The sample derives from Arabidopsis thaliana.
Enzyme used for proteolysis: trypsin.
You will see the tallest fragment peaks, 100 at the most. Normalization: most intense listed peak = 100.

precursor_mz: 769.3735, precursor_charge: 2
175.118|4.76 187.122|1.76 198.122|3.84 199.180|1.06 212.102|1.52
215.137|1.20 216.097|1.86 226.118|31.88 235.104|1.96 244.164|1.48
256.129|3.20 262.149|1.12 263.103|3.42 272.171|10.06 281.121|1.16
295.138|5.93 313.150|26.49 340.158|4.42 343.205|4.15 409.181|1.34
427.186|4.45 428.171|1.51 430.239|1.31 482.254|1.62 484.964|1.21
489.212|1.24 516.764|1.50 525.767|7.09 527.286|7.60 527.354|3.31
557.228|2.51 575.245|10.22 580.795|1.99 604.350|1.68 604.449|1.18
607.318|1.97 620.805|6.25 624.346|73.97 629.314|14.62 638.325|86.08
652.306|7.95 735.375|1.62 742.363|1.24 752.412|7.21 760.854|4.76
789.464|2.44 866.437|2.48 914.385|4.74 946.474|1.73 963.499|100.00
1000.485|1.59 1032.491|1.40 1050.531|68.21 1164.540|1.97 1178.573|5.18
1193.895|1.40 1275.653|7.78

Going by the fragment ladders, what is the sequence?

Precursor neutral mass is 1536.732 Da (m/z 769.3735, charge state 2+).

y series, read from the C-terminus, starting from water plus a proton (19.018):
y1 175.118: +156.100 = R
y2 272.171: +97.053 = P
y3 343.205: +71.034 = A
y4 430.239: +87.034 = S
y5 527.286: +97.047 = P
y6 624.346: +97.060 = P
y7 752.412: +128.066 = Q
y8 866.437: +114.025 = N
y9 963.499: +97.062 = P
y10 1050.531: +87.032 = S
y11 1178.573: +128.042 = Q
Last y ion to whole peptide (MH+): 359.17 = residues left unassigned

With a proton (1.007) as the starting point, the b ladder from the N-terminus reads:
b2 263.103: +262.096 = maybe D + F, or M + M; order not shown
b ion 575.245: +312.142 = residues left unassigned
b ion 914.385: +339.140 = residues left unassigned

Between the cleavages of b 263.103 and y 1178.573, by the precursor mass: 97.07 = P

Combined: [262.096 Da]PQSPNQPPSAPR. These steps give only the mass of each gap.

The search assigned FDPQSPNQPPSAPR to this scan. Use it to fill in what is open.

- FD: calculated 262.095, observed 262.096
Whole peptide: calculated 1536.732 Da, measured 1536.732.

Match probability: 99%
Fragment ions:
175.118,y1
198.122,internal PQ-CO
212.102,internal PN
216.097,internal QS
226.118,internal PQ
235.104,a2
256.129,internal PSA
263.103,b2
272.171,y2
295.138,internal PQS-H2O
313.150,internal PQS
340.158,internal PNQ
343.205,y3
430.239,y4
482.254,y9^2+
516.764,y10-H2O^2+
525.767,y10^2+
527.286,y5
557.228,b5-H2O
575.245,b5
580.795,y11-H2O^2+
607.318,y6-NH3
624.346,y6
629.314,y12-H2O^2+
638.325,y12^2+
652.306,internal PQSPNQ
735.375,y7-NH3
752.412,y7
760.854,p-NH3^2+
866.437,y8
914.385,b8
946.474,y9-NH3
963.499,y9
1050.531,y10
1178.573,y11
1275.653,y12